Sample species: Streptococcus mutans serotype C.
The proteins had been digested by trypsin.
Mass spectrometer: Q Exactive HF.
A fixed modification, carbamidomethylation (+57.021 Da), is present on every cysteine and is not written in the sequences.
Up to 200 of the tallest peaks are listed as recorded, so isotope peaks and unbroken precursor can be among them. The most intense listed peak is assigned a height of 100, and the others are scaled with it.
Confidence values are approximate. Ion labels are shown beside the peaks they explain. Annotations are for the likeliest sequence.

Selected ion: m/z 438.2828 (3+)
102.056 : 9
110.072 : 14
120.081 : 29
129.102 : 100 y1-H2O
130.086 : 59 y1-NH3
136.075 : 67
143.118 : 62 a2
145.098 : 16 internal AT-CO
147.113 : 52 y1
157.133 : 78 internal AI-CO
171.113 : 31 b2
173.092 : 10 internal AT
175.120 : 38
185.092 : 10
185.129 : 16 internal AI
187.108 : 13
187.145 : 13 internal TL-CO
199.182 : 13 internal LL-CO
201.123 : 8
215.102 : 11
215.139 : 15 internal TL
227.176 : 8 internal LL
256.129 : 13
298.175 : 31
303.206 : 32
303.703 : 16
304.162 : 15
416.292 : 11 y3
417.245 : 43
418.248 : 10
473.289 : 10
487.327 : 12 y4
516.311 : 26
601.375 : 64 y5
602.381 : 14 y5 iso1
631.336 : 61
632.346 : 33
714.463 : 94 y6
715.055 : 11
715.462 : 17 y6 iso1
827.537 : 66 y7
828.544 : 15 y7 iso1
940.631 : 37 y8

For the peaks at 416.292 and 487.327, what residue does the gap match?
The gap amounts to 71.035; the matching residue is alanine (A) at residue mass 71.037.

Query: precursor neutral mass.
1311.827 Da. Working: subtract the proton mass 1.00728 from the m/z, then multiply by 3.

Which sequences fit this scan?
#1 VATTLLLNAIRK [confident, 99%]

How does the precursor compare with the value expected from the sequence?
The calculated m/z is 438.2819, so the error is +2.1 ppm.